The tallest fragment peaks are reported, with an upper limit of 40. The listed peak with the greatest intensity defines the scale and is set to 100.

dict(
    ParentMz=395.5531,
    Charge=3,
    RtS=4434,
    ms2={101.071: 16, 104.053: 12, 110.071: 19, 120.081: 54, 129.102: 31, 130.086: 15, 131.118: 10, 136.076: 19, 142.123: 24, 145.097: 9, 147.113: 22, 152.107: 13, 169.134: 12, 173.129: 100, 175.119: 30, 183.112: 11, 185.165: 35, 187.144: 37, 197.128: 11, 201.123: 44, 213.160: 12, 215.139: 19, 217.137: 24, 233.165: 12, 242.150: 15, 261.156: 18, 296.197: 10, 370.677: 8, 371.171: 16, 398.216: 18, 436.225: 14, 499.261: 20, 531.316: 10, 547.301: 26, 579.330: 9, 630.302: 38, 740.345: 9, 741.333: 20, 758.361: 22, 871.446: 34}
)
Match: LTVLQMTHNK (confidence 99%)
Modifications: none | Monoisotopic mass: 1183.6383 Da | Mass error: -0.7 ppm | Backbone bonds with an ion: 8 of 9 | Organism: Homo sapiens
Annotation: y1 +K 147.113, y2 +N 261.156, y3 +H 398.216, y4 +T 499.261, y5 +M 630.302, y6 +Q 758.361, y7 +L 871.446, y7^2+ 436.225, b2 +LT 215.139, y1-18 129.102, y1-17 130.086, y6-18 740.345, y6-17 741.333, y6-18^2+ 370.677, y6-17^2+ 371.171, b2-18 197.128, b3-18 296.197, a2 187.144, int(TV-28) 173.129, int(TV-18) 183.112, int(VL-28) 185.165, int(TV) 201.123, int(VL) 213.160, int(LQ) 242.150, imm Q 101.071, imm M 104.053, imm H 110.071

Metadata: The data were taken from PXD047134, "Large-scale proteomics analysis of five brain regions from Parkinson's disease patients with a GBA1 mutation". The sample was taken from Homo sapiens. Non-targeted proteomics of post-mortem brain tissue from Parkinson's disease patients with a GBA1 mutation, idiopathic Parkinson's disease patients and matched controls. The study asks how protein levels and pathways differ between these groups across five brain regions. Sample details: material: brain tissue; clinical group: control. Proteins were digested with trypsin. The spectra come from Q Exactive HF, and fragmentation was by HCD.